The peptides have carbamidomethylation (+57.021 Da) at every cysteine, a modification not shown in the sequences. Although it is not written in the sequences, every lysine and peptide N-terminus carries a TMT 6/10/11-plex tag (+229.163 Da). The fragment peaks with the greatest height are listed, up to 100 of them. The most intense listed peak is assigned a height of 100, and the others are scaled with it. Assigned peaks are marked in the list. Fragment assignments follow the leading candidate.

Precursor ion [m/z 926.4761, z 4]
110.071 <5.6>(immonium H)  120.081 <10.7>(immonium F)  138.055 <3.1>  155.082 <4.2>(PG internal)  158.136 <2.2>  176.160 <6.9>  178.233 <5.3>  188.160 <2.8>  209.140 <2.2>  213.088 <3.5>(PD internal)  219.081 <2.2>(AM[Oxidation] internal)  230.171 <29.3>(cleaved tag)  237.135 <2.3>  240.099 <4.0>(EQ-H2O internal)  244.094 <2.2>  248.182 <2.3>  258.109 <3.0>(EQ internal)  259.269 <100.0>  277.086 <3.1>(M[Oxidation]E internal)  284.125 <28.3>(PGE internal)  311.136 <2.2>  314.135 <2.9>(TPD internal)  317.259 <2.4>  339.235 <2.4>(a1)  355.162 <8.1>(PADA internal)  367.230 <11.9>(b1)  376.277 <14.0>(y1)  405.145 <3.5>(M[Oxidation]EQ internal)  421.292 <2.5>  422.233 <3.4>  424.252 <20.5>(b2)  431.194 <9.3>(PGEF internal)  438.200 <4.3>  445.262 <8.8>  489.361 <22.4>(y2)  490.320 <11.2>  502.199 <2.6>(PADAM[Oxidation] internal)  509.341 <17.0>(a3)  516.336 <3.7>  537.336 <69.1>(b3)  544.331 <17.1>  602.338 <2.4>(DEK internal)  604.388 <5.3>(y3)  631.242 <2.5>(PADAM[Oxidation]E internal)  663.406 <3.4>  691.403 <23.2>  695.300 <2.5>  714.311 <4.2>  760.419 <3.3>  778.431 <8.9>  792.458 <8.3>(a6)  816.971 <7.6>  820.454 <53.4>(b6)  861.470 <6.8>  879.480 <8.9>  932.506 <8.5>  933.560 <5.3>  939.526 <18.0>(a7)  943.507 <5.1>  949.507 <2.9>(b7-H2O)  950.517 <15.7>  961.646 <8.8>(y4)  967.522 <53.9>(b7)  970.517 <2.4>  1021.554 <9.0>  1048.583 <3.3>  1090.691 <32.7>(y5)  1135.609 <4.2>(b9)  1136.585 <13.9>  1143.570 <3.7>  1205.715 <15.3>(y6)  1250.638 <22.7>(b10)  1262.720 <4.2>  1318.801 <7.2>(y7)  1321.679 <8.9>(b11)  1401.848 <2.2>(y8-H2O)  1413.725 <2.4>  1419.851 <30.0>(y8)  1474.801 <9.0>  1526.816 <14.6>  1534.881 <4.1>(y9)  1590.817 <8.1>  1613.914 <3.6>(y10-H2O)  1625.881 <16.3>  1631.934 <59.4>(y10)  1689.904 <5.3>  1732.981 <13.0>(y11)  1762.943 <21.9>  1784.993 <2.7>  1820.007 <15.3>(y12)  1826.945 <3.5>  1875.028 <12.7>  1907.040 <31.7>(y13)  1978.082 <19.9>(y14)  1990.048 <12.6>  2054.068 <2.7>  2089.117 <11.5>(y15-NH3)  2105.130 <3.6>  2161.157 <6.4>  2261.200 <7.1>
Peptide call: HGLPGEFPADAM[Oxidation]EQASSTPDTIDEKDLK, firm, 99%
PTMs: oxidation on M12
Calculated monoisotopic mass: 3701.8703 Da
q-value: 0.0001
Observed mass: 3701.875 Da

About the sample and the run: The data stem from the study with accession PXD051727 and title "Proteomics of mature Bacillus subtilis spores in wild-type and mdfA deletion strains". Species: Bacillus subtilis PY79. Recorded for this sample: strain: PY79; material: mature spores; extract: high pH reversed-phase peptide fraction; fraction: 3. The digesting enzyme was trypsin. The instrument used was Orbitrap Fusion.